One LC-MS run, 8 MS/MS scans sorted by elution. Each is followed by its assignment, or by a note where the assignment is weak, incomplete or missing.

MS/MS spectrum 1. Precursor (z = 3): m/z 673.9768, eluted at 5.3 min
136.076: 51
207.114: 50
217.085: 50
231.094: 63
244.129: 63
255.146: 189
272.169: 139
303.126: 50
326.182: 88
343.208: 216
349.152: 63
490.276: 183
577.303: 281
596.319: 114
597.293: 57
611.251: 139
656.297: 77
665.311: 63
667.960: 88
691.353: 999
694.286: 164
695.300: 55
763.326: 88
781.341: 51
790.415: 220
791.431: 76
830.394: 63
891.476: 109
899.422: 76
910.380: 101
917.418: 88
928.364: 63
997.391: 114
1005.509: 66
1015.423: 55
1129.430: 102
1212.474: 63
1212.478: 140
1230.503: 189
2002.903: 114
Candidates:
  RSS[+79.9663]TVTSESNTVNSFAPR, tentative
  RS[+79.9663]STVTSESNTVNSFAPR, tentative
  RSST[+79.9663]VTSESNTVNSFAPR, speculative
Localization is not certain.
Observed mass: 2018.909 Da
Peak labels for the first candidate:
136.076: 51 unassigned
207.114: 50 unassigned
217.085: 50 unassigned
231.094: 63 unassigned
244.129: 63 unassigned
255.146: 189 y2-NH3
272.169: 139 y2
303.126: 50 unassigned
326.182: 88 y3-NH3
343.208: 216 y3
349.152: 63 int. NSF
490.276: 183 y4
577.303: 281 y5
596.319: 114 unassigned
597.293: 57 unassigned
611.251: 139 b5
656.297: 77 unassigned
665.311: 63 unassigned
667.960: 88 prec-H2O 3+
691.353: 999 y6
694.286: 164 b6-H2O
695.300: 55 unassigned
763.326: 88 unassigned
781.341: 51 unassigned
790.415: 220 y7
791.431: 76 unassigned
830.394: 63 b8-H3PO4
891.476: 109 y8
899.422: 76 unassigned
910.380: 101 b8-H2O
917.418: 88 b9-H3PO4
928.364: 63 b8
997.391: 114 b9-H2O
1005.509: 66 y9
1015.423: 55 b9
1129.430: 102 b10
1212.474: 63 unassigned
1212.478: 140 b11-H2O
1230.503: 189 b11
2002.903: 114 unassigned

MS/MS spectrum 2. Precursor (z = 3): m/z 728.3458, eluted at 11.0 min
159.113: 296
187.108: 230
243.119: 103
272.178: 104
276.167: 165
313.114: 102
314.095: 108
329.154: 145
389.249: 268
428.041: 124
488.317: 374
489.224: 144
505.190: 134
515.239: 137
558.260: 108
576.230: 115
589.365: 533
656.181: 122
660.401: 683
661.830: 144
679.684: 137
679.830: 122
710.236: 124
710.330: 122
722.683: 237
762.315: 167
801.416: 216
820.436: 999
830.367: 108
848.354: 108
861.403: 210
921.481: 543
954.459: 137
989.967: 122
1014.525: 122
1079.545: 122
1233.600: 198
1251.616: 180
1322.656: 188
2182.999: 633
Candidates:
  SVASSTNDVAGDGTTC[+57.0215]ATVLTR, firm
Monoisotopic mass: 2182.0172 Da; Mass error: -0.7 ppm; Observed mass: 2182.016 Da
Peak labels:
159.113: 296 a2
187.108: 230 b2
243.119: 103 unassigned
272.178: 104 unassigned
276.167: 165 y2
313.114: 102 unassigned
314.095: 108 unassigned
329.154: 145 unassigned
389.249: 268 y3
428.041: 124 unassigned
488.317: 374 y4
489.224: 144 unassigned
505.190: 134 unassigned
515.239: 137 b6-H2O
558.260: 108 unassigned
576.230: 115 unassigned
589.365: 533 y5
656.181: 122 unassigned
660.401: 683 y6
661.830: 144 y13 2+
679.684: 137 unassigned
679.830: 122 unassigned
710.236: 124 unassigned
710.330: 122 unassigned
722.683: 237 prec-NH3 3+
762.315: 167 b8
801.416: 216 unassigned
820.436: 999 y7
830.367: 108 unassigned
848.354: 108 unassigned
861.403: 210 b9
921.481: 543 y8
954.459: 137 y19-H2O 2+
989.967: 122 y20-H2O 2+
1014.525: 122 unassigned
1079.545: 122 y10
1233.600: 198 y12-H2O
1251.616: 180 y12
1322.656: 188 y13
2182.999: 633 unassigned

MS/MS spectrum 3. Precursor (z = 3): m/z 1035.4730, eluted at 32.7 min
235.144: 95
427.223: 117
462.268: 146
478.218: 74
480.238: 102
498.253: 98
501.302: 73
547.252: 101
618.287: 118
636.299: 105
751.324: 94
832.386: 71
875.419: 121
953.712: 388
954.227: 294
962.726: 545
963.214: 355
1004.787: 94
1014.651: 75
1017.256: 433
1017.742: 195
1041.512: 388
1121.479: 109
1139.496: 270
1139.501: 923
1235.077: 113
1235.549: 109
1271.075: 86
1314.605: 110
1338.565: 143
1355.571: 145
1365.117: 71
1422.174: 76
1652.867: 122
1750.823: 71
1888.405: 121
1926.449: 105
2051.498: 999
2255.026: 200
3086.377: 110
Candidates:
  VYNTSADVTM[+15.9949]DAAPTVEAIPSTDAS[+79.9663]PEKK, fair
  VYNTSADVTM[+15.9949]DAAPTVEAIPST[+79.9663]DASPEKK, speculative
  VYNTSADVTM[+15.9949]DAAPTVEAIPS[+79.9663]TDASPEKK, speculative
Localization is not certain.
Observed mass: 3103.397 Da
Peak labels for the first candidate:
235.144: 95 a2
427.223: 117 unassigned
462.268: 146 unassigned
478.218: 74 y8 2+
480.238: 102 unassigned
498.253: 98 int. PTVEA
501.302: 73 y4
547.252: 101 b5-H2O
618.287: 118 b6-H2O
636.299: 105 b6
751.324: 94 b7
832.386: 71 b8-H2O
875.419: 121 y16 2+
953.712: 388 unassigned
954.227: 294 unassigned
962.726: 545 unassigned
963.214: 355 unassigned
1004.787: 94 unassigned
1014.651: 75 unassigned
1017.256: 433 unassigned
1017.742: 195 unassigned
1041.512: 388 y10-H3PO4
1121.479: 109 y10-H2O
1139.496: 270 y10
1139.501: 923 unassigned
1235.077: 113 y23 2+
1235.549: 109 y11-NH3
1271.075: 86 unassigned
1314.605: 110 unassigned
1338.565: 143 b13-NH3
1355.571: 145 b13
1365.117: 71 unassigned
1422.174: 76 unassigned
1652.867: 122 unassigned
1750.823: 71 unassigned
1888.405: 121 unassigned
1926.449: 105 unassigned
2051.498: 999 unassigned
2255.026: 200 y21
3086.377: 110 unassigned

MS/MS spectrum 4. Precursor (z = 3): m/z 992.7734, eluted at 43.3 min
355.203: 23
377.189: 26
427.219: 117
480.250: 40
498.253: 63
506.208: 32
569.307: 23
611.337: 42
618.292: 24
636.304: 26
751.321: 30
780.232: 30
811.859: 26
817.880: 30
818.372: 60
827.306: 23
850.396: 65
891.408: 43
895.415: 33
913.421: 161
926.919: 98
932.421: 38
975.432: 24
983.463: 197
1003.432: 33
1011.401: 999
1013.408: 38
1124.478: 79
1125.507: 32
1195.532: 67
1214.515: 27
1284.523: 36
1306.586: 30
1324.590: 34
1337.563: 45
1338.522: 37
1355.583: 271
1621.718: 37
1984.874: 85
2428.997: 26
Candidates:
  VYNTSADVTM[+15.9949]DAAPTVEAIPSTDAS[+79.9663]PEK, fair
  VYNTSADVTM[+15.9949]DAAPTVEAIPST[+79.9663]DASPEK, speculative
Localization is not certain.
Observed mass: 2975.298 Da
Peak labels for the first candidate:
355.203: 23 y3-H2O
377.189: 26 b3
427.219: 117 int. PTVE
480.250: 40 unassigned
498.253: 63 unassigned
506.208: 32 y9 2+
569.307: 23 unassigned
611.337: 42 int. PTVEAI
618.292: 24 b6-H2O
636.304: 26 b6
751.321: 30 b7
780.232: 30 unassigned
811.859: 26 unassigned
817.880: 30 unassigned
818.372: 60 unassigned
827.306: 23 y7
850.396: 65 b8
891.408: 43 unassigned
895.415: 33 unassigned
913.421: 161 y9-H3PO4
926.919: 98 unassigned
932.421: 38 unassigned
975.432: 24 unassigned
983.463: 197 unassigned
1003.432: 33 unassigned
1011.401: 999 y9
1013.408: 38 unassigned
1124.478: 79 y10
1125.507: 32 unassigned
1195.532: 67 y11
1214.515: 27 unassigned
1284.523: 36 b12
1306.586: 30 unassigned
1324.590: 34 y12
1337.563: 45 b13-H2O
1338.522: 37 unassigned
1355.583: 271 b13
1621.718: 37 y15
1984.874: 85 unassigned
2428.997: 26 unassigned

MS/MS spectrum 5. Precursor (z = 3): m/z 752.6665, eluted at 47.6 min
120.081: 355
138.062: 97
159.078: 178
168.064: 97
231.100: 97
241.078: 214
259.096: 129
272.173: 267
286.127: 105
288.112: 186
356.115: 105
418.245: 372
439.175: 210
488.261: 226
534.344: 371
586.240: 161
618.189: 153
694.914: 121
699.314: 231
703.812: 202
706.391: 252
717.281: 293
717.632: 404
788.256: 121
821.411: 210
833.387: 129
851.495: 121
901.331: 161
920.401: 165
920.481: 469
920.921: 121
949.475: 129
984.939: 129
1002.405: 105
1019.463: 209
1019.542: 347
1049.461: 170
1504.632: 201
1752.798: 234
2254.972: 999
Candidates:
  SAEESSSSAS[+79.9663]PHVVDGDVLFR, fair
  SAEESSSS[+79.9663]ASPHVVDGDVLFR, speculative
  SAEESSS[+79.9663]SASPHVVDGDVLFR, speculative
Localization is not certain.
Observed mass: 2254.978 Da
Peak labels for the first candidate:
120.081: 355 imm(F)
138.062: 97 unassigned
159.078: 178 b2
168.064: 97 unassigned
231.100: 97 unassigned
241.078: 214 unassigned
259.096: 129 unassigned
272.173: 267 unassigned
286.127: 105 unassigned
288.112: 186 unassigned
356.115: 105 unassigned
418.245: 372 y3-NH3
439.175: 210 unassigned
488.261: 226 unassigned
534.344: 371 y4
586.240: 161 unassigned
618.189: 153 unassigned
694.914: 121 unassigned
699.314: 231 unassigned
703.812: 202 unassigned
706.391: 252 y6
717.281: 293 unassigned
717.632: 404 unassigned
788.256: 121 unassigned
821.411: 210 y7
833.387: 129 y15 2+
851.495: 121 unassigned
901.331: 161 unassigned
920.401: 165 y17 2+
920.481: 469 y8
920.921: 121 unassigned
949.475: 129 unassigned
984.939: 129 y18 2+
1002.405: 105 b11-H3PO4
1019.463: 209 unassigned
1019.542: 347 y9
1049.461: 170 y19 2+
1504.632: 201 unassigned
1752.798: 234 y16
2254.972: 999 unassigned

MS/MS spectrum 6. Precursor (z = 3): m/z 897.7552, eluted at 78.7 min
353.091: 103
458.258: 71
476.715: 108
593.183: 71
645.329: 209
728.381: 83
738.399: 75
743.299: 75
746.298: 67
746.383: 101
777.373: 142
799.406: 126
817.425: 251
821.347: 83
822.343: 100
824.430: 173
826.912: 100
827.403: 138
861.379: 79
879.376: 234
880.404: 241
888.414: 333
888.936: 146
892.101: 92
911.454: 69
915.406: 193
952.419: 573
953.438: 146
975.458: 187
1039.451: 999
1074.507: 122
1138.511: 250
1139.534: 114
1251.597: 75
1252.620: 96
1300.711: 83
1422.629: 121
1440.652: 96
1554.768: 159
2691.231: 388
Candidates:
  GQS[+79.9663]PPPVTAPGNGSLLVSPAM[+15.9949]DLSM[+15.9949]R, good
Monoisotopic mass: 2690.2445 Da; Mass error: -0.3 ppm; Observed mass: 2690.244 Da
Peak labels:
353.091: 103 b3
458.258: 71 unassigned
476.715: 108 y8 2+
593.183: 71 unassigned
645.329: 209 b7-H3PO4
728.381: 83 unassigned
738.399: 75 unassigned
743.299: 75 b7
746.298: 67 unassigned
746.383: 101 b8-H3PO4
777.373: 142 unassigned
799.406: 126 unassigned
817.425: 251 b9-H3PO4
821.347: 83 unassigned
822.343: 100 unassigned
824.430: 173 unassigned
826.912: 100 unassigned
827.403: 138 unassigned
861.379: 79 unassigned
879.376: 234 unassigned
880.404: 241 y17-NH3 2+
888.414: 333 unassigned
888.936: 146 y17 2+
892.101: 92 unassigned
911.454: 69 unassigned
915.406: 193 b9
952.419: 573 y8
953.438: 146 unassigned
975.458: 187 y9-CH4SO
1039.451: 999 y9
1074.507: 122 unassigned
1138.511: 250 y10
1139.534: 114 unassigned
1251.597: 75 y11
1252.620: 96 unassigned
1300.711: 83 unassigned
1422.629: 121 b15-H2O
1440.652: 96 b15
1554.768: 159 unassigned
2691.231: 388 prec

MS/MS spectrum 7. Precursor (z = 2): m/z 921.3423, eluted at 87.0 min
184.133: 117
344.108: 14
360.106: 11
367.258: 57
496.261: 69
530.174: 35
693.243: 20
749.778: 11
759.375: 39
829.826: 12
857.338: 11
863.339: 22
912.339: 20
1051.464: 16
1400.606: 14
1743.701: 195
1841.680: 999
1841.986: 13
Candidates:
  [+42.0106]-ADDEGYEYGHS[+79.9663]PSHR, good
Monoisotopic mass: 1840.6690 Da; Mass error: +0.6 ppm; Observed mass: 1840.670 Da
Peak labels:
184.133: 117 unassigned
344.108: 14 b3
360.106: 11 unassigned
367.258: 57 unassigned
496.261: 69 y4
530.174: 35 b5
693.243: 20 b6
749.778: 11 y12 2+
759.375: 39 y7-H3PO4
829.826: 12 unassigned
857.338: 11 y7
863.339: 22 unassigned
912.339: 20 prec-H2O 2+
1051.464: 16 y9-H3PO4
1400.606: 14 y12-H3PO4
1743.701: 195 unassigned
1841.680: 999 prec
1841.986: 13 unassigned

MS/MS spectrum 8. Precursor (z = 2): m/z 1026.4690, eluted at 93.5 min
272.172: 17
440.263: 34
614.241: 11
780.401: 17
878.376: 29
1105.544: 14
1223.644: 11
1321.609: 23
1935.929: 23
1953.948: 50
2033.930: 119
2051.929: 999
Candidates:
  EDSSAAAVTDVKPSSS[+79.9663]PAPR, tentative
  EDSSAAAVTDVKPSS[+79.9663]SPAPR, speculative
  EDSSAAAVTDVKPS[+79.9663]SSPAPR, speculative
Localization is not certain.
Observed mass: 2050.923 Da
Peak labels for the first candidate:
272.172: 17 y2
440.263: 34 y4
614.241: 11 b7-H2O
780.401: 17 y8-H3PO4
878.376: 29 y8
1105.544: 14 y10
1223.644: 11 y12-H3PO4
1321.609: 23 y12
1935.929: 23 unassigned
1953.948: 50 unassigned
2033.930: 119 unassigned
2051.929: 999 prec

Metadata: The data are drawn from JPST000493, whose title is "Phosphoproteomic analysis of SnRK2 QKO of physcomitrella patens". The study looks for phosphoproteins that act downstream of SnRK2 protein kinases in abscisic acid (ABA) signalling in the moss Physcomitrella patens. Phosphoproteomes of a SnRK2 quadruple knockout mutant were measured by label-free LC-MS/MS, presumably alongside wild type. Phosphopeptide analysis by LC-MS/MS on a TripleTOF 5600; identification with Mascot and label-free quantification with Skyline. Sample conditions: organism: Physcomitrella patens. The sample was digested using trypsin. Spectrometer: TripleTOF 5600.